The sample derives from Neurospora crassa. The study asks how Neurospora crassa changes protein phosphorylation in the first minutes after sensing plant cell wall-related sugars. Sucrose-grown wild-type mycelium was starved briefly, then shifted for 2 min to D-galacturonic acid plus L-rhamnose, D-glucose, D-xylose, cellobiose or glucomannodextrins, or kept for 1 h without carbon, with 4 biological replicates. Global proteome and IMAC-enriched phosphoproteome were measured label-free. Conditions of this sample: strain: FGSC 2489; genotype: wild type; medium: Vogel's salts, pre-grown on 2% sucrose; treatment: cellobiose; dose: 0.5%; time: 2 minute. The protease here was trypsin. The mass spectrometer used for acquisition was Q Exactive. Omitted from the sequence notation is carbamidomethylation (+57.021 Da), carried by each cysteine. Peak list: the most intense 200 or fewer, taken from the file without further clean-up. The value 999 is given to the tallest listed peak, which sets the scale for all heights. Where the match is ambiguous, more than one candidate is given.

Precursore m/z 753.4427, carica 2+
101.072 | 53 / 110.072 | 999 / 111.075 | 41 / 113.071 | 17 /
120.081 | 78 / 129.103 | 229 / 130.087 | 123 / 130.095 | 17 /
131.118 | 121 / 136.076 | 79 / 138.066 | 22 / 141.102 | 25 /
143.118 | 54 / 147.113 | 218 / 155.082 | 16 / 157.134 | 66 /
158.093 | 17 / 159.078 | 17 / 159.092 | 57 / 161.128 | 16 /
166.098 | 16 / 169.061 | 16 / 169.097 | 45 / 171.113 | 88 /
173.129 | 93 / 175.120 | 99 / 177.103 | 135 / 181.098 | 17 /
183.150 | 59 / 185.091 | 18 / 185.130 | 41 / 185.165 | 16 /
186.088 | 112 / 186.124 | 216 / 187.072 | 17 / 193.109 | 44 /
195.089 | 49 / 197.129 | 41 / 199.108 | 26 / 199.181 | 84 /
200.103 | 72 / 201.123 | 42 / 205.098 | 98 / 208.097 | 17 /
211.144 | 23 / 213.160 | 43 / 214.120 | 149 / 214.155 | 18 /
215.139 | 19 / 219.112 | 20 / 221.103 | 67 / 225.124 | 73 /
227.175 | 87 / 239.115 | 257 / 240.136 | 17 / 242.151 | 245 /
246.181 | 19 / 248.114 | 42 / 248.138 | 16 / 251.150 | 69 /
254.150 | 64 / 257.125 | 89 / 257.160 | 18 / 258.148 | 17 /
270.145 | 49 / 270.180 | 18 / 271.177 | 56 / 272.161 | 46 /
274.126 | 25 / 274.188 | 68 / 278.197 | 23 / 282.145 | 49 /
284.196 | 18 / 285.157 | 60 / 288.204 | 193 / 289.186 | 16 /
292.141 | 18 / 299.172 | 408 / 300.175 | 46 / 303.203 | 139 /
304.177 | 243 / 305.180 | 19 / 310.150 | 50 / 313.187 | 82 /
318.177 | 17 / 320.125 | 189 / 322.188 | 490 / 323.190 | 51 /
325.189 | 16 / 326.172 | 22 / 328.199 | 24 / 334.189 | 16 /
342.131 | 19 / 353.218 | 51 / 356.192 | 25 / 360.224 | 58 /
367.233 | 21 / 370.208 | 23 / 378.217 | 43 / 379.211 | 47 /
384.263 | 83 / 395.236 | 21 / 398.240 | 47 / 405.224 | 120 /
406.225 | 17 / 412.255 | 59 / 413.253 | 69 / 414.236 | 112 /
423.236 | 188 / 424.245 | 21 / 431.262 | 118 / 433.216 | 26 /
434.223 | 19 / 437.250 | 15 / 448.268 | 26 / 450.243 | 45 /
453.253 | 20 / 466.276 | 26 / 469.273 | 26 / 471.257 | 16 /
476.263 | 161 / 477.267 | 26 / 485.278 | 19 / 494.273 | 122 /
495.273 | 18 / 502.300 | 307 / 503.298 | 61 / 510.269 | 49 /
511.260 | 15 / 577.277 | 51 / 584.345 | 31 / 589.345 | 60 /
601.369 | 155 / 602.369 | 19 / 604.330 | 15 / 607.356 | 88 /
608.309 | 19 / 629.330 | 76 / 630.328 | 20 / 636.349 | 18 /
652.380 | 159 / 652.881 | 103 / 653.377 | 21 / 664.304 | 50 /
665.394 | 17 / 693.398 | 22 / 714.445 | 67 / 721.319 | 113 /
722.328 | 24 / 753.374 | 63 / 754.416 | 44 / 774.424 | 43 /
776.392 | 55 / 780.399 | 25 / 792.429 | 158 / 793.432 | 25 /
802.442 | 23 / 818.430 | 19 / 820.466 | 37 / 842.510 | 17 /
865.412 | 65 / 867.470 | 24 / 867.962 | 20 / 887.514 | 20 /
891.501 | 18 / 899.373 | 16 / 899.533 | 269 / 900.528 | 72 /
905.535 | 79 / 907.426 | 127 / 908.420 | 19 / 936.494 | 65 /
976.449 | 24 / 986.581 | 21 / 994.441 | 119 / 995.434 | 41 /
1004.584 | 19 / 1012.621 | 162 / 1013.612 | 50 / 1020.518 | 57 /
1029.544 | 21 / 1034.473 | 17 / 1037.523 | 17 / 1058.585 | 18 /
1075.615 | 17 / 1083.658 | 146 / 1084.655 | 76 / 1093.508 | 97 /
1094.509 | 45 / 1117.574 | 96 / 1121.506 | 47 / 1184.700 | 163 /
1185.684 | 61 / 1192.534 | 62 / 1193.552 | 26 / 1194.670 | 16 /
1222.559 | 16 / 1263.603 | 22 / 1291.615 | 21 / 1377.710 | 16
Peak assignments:
| m/z | ion |
|---|---|
| 110.07 | H immonium |
| 322.19 | b_3 |
| 299.17 | internal-LGQ |
| 502.30 | y_5 |
| 899.53 | y_9 |
| 239.12 | internal-HT |
| 242.15 | internal-QI |
| 304.18 | b_3-H2O |
| 129.10 | y_1-H2O |
| 147.11 | y_1 |
| 423.24 | b_4 |
| 1184.70 | y_12 |
| 1012.62 | y_10 |
| 476.26 | b_5-H2O |
| 652.38 | y_13-H2O(2+) |
| 792.43 | b_8 |
| 601.37 | y_6 |
| 1083.66 | y_11 |
| 303.20 | y_3 |
| 130.09 | y_1-NH3 |
| 494.27 | b_5 |
| 405.22 | b_4-H2O |
| 431.26 | y_4 |
| 186.09 | internal-GQ |
| 414.24 | y_4-NH3 |
| 652.88 | y_13-H2O(2+) iso1 |
| 257.13 | internal-AQG |
| 607.36 | b_6 |
| 171.11 | internal-LG |
| 1084.66 | y_11 iso1 |
| 200.10 | internal-AQ |
| 413.25 | y_4-H2O |
| 251.15 | internal-LH |
| 221.10 | internal-HT-H2O |
| 714.45 | y_7 |
| 157.13 | a_2 |
| 1185.68 | b_12-H2O |
| 285.16 | internal-QGV |
| 589.35 | b_6-H2O |
| 412.26 | internal-LGQI |
| 143.12 | internal-LG-CO |
| 101.07 | Q immonium |
| 323.19 | b_3 iso1 |
| 310.15 | internal-HTA |
| 398.24 | internal-GQIV |
| 300.18 | internal-LGQ iso1 |
| 213.16 | internal-IV |
| 774.42 | b_8-H2O |
| 185.13 | b_2 |
| 111.08 | H immonium iso1 |
| 584.35 | y_6-NH3 |
| 466.28 | a_5 |
| 477.27 | b_5-H2O iso1 |
| 356.19 | internal-VAQG |
| 793.43 | b_8 iso1 |
| 370.21 | internal-ALGQ |
| 986.58 | b_10-H2O |
| 653.38 | y_13-H2O(2+) iso2 |
| 887.51 | b_9-H2O |
| 305.18 | b_3-H2O iso1 |
| 485.28 | y_5-NH3 |
| 602.37 | y_6 iso1 |
| 1004.58 | b_10 |
| 246.18 | y_2 |
| 292.14 | internal-HTA-H2O |
| 214.16 | internal-QI-CO |
| 495.27 | b_5 iso1 |
| 284.20 | internal-IVA |
| 158.09 | internal-GQ-CO |
| 406.23 | b_4-H2O iso1 |
| 842.51 | y_8 |
| 185.17 | internal-IV-CO |
Interpretation: ALHTALGQIVAQGVK (almost certain)
Matched intensity: 58% | Bond coverage: 13 of 14 | Organism: Neurospora crassa | Order not shown by the fragments: A1-L2